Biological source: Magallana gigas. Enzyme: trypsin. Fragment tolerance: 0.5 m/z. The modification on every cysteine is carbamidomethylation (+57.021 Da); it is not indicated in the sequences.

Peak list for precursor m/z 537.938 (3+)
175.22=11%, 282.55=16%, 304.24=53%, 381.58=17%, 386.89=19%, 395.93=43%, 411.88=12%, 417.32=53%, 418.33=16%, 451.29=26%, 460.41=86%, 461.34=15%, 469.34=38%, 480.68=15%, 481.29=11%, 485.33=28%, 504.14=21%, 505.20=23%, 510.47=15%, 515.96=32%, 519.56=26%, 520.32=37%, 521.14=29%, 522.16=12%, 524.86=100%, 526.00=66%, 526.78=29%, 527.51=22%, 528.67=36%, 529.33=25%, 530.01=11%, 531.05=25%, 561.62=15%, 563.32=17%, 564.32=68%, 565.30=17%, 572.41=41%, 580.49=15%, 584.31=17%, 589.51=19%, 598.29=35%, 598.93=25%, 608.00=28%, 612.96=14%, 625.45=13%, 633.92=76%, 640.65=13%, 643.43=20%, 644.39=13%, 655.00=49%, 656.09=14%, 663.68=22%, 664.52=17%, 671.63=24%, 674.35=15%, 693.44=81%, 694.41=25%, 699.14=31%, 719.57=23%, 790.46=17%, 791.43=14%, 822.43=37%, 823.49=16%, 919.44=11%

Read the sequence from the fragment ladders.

The precursor sits at m/z 537.938 with charge 3+, so the neutral mass is 1610.792 Da.

From the C-terminus, the y series, with water plus one proton (19.018) as its origin:
y1 175.22: +156.20 = R
y2 304.24: +129.02 = E
y3 417.32: +113.08 = L/I
y4 564.32: +147.00 = F
y5 693.44: +129.12 = E
y6 822.43: +128.99 = E
Going from the last y ion to the whole peptide (MH+): 789.37 = a gap that this step does not resolve

b series, N-terminal end first, starting from the mass of a proton (1.007):
b(n) 469.34: +468.33 = a gap that this step does not resolve
b(n) 643.43: +174.09 = tentatively S + S
b(n) 790.46: +147.03 = F
b(n) 919.44: +128.98 = E

Reading, N- to C-terminus: <468.33><174.09>FEEFLER (unresolved stretches are given as masses). Leu and Ile weigh the same, so both are written L.

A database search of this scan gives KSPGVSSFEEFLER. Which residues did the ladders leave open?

468.33: KSPGV, 468.270 by calculation
174.09: SS, 174.064 by calculation
Its calculated mass is 1610.794 Da, and the precursor gives 1610.792.

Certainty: 0.99
Marked peaks:
* 524.86 = b(10)++
* 460.41 = b(9)++
* 693.44 = y(5)
* 564.32 = y(4)
* 417.32 = y(3)
* 304.24 = y(2)
* 655.00 = b(12)++
* 395.93 = b(8)++
* 572.41 = y(9)++
* 469.34 = b(5)
* 822.43 = y(6)
* 528.67 = y(8)++
* 598.29 = b(11)++
* 515.96 = b(10)-H2O++
* 699.14 = y(12)++
* 485.33 = y(7)++
* 451.29 = b(5)-H2O or b(9)-H2O++
* 694.41 = y(5) isotope
* 719.57 = b(13)++
* 643.43 = b(7)
* 386.89 = b(8)-H2O++
* 589.51 = b(11)-H2O++
* 790.46 = b(8)
* 565.30 = y(4) isotope
* 823.49 = y(6) isotope
* 418.33 = y(3) isotope
* 411.88 = y(6)++
* 919.44 = b(9)
* 175.22 = y(1)